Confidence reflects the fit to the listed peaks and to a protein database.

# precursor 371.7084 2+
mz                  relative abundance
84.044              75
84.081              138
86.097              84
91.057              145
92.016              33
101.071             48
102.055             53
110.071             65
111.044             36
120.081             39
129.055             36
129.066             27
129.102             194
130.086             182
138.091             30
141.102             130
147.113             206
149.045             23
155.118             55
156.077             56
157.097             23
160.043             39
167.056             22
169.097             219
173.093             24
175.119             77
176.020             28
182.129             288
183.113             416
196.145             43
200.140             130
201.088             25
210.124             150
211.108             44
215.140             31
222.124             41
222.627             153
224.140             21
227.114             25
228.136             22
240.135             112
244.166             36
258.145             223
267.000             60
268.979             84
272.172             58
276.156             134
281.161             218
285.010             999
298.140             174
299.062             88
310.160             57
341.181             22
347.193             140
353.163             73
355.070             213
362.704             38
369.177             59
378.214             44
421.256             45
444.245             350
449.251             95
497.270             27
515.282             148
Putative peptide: QVAPAEK - 98%
Modifications: none | Chemical formula: C32H55N9O11 | Monoisotopic mass: 741.4021 Da | Precursor mass error: +0.2 ppm | Matched intensity: 45% | Cleavages seen: 5 of 6 | From protein: Scm polycomb group protein like 2 (Scml2, B1AVB3) | Neutral mass: 741.402 Da
Fragment annotation: [(444.245, "y(4)"), (258.145, "y(5)^2+"), (281.161, "b(3)-H2O"), (147.113, "y(1)"), (129.102, "y(1)-H2O"), (130.086, "y(1)-NH3"), (298.140, "int(PAE)"), (222.627, "y(4)^2+"), (210.124, "b(2)-H2O"), (515.282, "y(5)"), (347.193, "y(3)"), (84.081, "immonium K-NH3"), (276.156, "y(2)"), (200.140, "a(2)"), (240.135, "int(APA)"), (449.251, "b(5)-H2O"), (84.044, "immonium E-H2O"), (369.177, "int(APAE)"), (102.055, "immonium E"), (101.071, "a(1)"), (378.214, "b(4)-H2O"), (211.108, "b(2)-NH3"), (362.704, "parent-H2O^2+"), (497.270, "y(5)-H2O"), (228.136, "b(2)")]

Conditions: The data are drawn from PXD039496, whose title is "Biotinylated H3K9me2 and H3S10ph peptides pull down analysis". Taxon: Mus musculus. Conditions of this sample: strain: EGFP-SSC cell line; material: spermatogonial stem cell lysate; time: 48 h differentiation co-culture; extract: biotin-streptavidin peptide pull-down, on-bead digest. Proteins were proteolysed with trypsin. Spectrometer: Orbitrap Fusion Lumos. Multiply charged fragments may be listed at their singly charged m/z, since the data were charge-deconvoluted.